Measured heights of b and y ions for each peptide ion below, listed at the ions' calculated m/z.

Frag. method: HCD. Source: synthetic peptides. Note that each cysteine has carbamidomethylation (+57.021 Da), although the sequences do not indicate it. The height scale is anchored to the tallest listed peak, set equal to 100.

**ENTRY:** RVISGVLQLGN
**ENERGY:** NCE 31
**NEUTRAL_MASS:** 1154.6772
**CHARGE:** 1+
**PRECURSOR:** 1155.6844
peak_mz,abundance (%),annotation
256.177,12,b_2
369.261,12,b_3
431.225,11,y_4
456.293,25,b_4
513.314,13,b_5
544.309,11,y_5
612.383,23,b_6
725.467,37,b_7
853.525,33,b_8
966.609,27,b_9
1023.631,100,b_10
END

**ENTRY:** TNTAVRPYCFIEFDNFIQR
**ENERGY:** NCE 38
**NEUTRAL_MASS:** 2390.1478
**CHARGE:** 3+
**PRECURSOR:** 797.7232
peak_mz,abundance (%),annotation
175.119,60,y_1
216.098,55,b_2
303.178,19,y_2
317.146,11,b_3
388.183,6,b_4
416.262,15,y_3
532.253,7,b_9^2
563.330,15,y_4
643.352,17,b_6
677.373,100,y_5
792.400,35,y_6
939.468,61,y_7
1002.493,10,y_15^2
1038.012,8,y_16^2
1063.499,21,b_9
1068.511,55,y_8
1088.536,14,y_17^2
1181.595,18,y_9
1210.567,23,b_10
1328.663,7,y_10
1452.694,5,b_12
END

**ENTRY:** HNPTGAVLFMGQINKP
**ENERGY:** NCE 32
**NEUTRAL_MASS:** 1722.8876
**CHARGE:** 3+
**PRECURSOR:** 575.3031
peak_mz,abundance (%),annotation
116.071,27,y_1
244.166,10,y_2
252.109,19,b_2
289.638,5,b_6^2
349.162,1,b_3
358.208,9,y_3
394.210,2,y_7^2
395.714,15,b_8^2
450.210,1,b_4
467.744,2,y_8^2
469.248,11,b_9^2
471.293,6,y_4
507.231,8,b_5
524.286,7,y_9^2
534.768,2,b_10^2
563.279,3,b_11^2
578.268,46,b_6
599.351,3,y_5
656.373,33,y_6
677.337,100,b_7
683.850,1,b_13^2
787.413,22,y_7
790.421,70,b_8
934.482,20,y_8
937.489,25,b_9
1047.566,4,y_9
1068.530,3,b_10
1125.551,2,b_11
1253.609,5,b_12
1366.694,2,b_13
1480.737,1,b_14
END

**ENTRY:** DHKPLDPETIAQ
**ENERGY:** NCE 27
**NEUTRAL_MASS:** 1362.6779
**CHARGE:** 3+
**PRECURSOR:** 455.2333
peak_mz,abundance (%),annotation
147.076,100,y_1
218.114,42,y_2
253.093,14,b_2
353.680,5,b_6^2
381.188,5,b_3
402.206,1,b_7^2
466.727,10,b_8^2
517.251,94,b_9^2
573.793,39,b_10^2
591.325,4,b_5
609.312,17,b_11^2
658.341,1,y_6
706.352,14,b_6
803.405,1,b_7
932.447,3,b_8
1033.495,10,b_9
END

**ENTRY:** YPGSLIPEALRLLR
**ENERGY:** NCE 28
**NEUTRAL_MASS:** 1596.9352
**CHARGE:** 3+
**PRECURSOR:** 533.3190
peak_mz,abundance (%),annotation
175.119,1,y_1
261.123,10,b_2
318.145,2,b_3
371.258,4,y_6^2
401.287,1,y_3
405.177,2,b_4
435.780,1,y_7^2
484.306,20,y_8^2
518.261,1,b_5
540.848,15,y_9^2
597.390,15,y_10^2
631.345,1,b_6
640.906,18,y_11^2
669.417,100,y_12^2
712.419,1,b_13^2
717.943,37,y_13^2
857.440,1,b_8
967.605,1,y_8
END

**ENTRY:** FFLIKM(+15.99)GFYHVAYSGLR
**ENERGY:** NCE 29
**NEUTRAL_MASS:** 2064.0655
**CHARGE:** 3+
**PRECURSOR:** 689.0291
peak_mz,abundance (%),annotation
175.119,21,y_1
295.144,62,b_2
408.228,33,b_3
427.236,7,b_7^2
432.257,10,y_4
451.746,16,y_8^2
533.277,5,y_9^2
595.320,26,y_5
635.322,9,y_11^2
650.831,29,b_10^2
666.357,97,y_6
700.365,15,b_11^2
708.840,25,y_12^2
735.884,8,b_12^2
765.425,48,y_7
772.888,100,y_13^2
817.415,7,b_13^2
829.430,57,y_14^2
853.464,8,b_7
885.972,49,y_15^2
945.984,5,b_16^2
959.506,14,y_16^2
1065.548,10,y_9
1163.596,9,b_9
END

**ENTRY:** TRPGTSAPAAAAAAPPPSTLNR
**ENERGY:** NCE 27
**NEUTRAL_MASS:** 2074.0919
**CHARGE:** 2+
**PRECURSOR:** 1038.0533
peak_mz,abundance (%),annotation
175.119,38,y_1
258.156,26,b_2
881.484,56,y_8
909.479,23,y_20^2
952.521,22,y_9
1165.632,22,y_12
1194.623,100,b_14
1291.675,18,b_15
1404.759,45,y_15
1817.950,66,y_20
1900.988,19,b_21
END

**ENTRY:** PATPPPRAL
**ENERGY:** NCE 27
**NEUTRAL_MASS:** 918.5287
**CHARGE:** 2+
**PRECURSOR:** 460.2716
peak_mz,abundance (%),annotation
132.102,1,y_1
169.097,40,b_2
203.139,1,y_2
270.145,41,b_3
277.176,6,y_5^2
325.703,43,y_6^2
359.206,1,b_7^2
376.227,13,y_7^2
394.724,2,b_8^2
456.293,6,y_4
553.346,37,y_5
650.398,100,y_6
717.404,1,b_7
751.446,31,y_7
788.441,1,b_8
822.483,13,y_8
END